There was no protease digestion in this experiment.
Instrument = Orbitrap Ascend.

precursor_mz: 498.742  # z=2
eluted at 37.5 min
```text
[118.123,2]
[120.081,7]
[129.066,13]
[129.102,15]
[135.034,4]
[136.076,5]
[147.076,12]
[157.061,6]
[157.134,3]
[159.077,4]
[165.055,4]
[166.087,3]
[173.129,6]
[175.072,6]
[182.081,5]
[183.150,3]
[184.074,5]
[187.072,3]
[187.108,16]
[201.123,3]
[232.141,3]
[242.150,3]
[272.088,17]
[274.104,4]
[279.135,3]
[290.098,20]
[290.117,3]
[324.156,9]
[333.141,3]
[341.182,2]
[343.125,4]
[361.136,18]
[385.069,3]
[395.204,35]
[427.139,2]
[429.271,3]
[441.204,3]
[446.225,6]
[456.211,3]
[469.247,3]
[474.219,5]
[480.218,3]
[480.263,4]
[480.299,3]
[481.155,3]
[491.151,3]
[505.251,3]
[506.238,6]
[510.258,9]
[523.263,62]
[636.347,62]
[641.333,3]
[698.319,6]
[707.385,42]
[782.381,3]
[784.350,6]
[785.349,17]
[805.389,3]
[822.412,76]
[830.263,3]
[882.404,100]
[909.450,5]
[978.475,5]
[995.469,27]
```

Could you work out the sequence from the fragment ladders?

The 2+ precursor ion, m/z 498.742, has neutral mass 995.469 Da.

The y-ion series, read from the C-terminus, with a start of 19.018 (water plus a proton):
y1 182.081: +163.063 = Y
y3 395.204: +213.123 = a mass that would fit G + R, or N + V
y4 523.263: +128.059 = Q
y5 636.347: +113.084 = L/I
y6 707.385: +71.038 = A
y7 822.412: +115.027 = D
y8 909.450: +87.038 = S
Remaining mass between the last y ion and MH+: 87.03 = S

Here is the b series, read from the N-terminus and starting from a proton (1.007):
b2 175.072: +174.065 = a mass that would fit A + C, or S + S
b3 290.098: +115.026 = D
b4 361.136: +71.038 = A
b5 474.219: +113.083 = L/I

Result: SSDALQ<gap 213.123>Y, incomplete where a mass is shown. Any L could be I.

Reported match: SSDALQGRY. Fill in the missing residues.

Gap 213.123 -> GR (213.123)
Whole peptide: calculated 995.467 Da, measured 995.469.

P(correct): 99%
Ions assigned: [(136.076, "imm Y"), (147.076, "a(2)"), (157.061, "b(2)-H2O"), (159.077, "int. DA-CO"), (175.072, "b(2)"), (182.081, "y(1)"), (187.072, "int. DA"), (242.150, "int. LQ"), (272.088, "b(3)-H2O"), (274.104, "int. SDA"), (290.098, "b(3)"), (333.141, "a(4)"), (343.125, "b(4)-H2O"), (361.136, "b(4)"), (395.204, "y(3)"), (446.225, "a(5)"), (456.211, "b(5)-H2O"), (474.219, "b(5)"), (505.251, "y(4)-H2O"), (506.238, "y(4)-NH3"), (523.263, "y(4)"), (636.347, "y(5)"), (707.385, "y(6)"), (805.389, "y(7)-NH3"), (822.412, "y(7)"), (909.450, "y(8)")]